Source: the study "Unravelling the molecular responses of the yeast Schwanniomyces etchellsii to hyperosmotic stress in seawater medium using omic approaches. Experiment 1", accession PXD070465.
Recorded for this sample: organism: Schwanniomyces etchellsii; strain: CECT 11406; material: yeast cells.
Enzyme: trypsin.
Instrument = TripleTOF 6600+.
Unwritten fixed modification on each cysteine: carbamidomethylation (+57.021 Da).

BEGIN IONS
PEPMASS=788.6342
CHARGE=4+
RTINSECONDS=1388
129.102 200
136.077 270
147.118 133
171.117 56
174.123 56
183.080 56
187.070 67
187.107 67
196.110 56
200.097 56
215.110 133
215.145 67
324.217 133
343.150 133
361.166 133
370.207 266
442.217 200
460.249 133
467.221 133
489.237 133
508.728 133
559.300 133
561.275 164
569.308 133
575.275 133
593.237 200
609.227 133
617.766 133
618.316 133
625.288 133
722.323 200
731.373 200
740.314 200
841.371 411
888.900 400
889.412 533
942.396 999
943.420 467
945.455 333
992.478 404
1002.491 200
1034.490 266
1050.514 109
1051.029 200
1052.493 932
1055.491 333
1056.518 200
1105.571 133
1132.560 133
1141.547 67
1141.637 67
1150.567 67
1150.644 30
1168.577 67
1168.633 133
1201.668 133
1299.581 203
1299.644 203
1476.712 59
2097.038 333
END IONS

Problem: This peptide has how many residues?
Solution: 28 residues long.

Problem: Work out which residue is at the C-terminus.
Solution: Lysine [K].

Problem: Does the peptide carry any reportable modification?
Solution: The answer is no.

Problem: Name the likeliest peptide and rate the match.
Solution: TGTTVGEKDYPILPNHEMIITTDDEYAK
Confidence: 0.99
Other contenders: nothing close

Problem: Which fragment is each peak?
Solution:
129.102 → y1-H2O
136.077 → imm(Y)
187.070 → internal GE
361.166 → b4
460.249 → b5
489.237 → internal DYPI
575.275 → b11²⁺
618.316 → b17³⁺
625.288 → y5
740.314 → y6
841.371 → y7
888.900 → y15²⁺
889.412 → b9
942.396 → y8
945.455 → y16²⁺
992.478 → b18²⁺
1002.491 → b27³⁺
1034.490 → b10-H2O
1050.514 → y18²⁺
1052.493 → b10
1055.491 → y9
1105.571 → b20²⁺
1150.567 → y10-H2O
1168.577 → y10
2097.038 → b19

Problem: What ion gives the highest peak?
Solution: What appears at m/z 942.396 is y8, namely the last 8 residues (TTDDEYAK), charge 1+.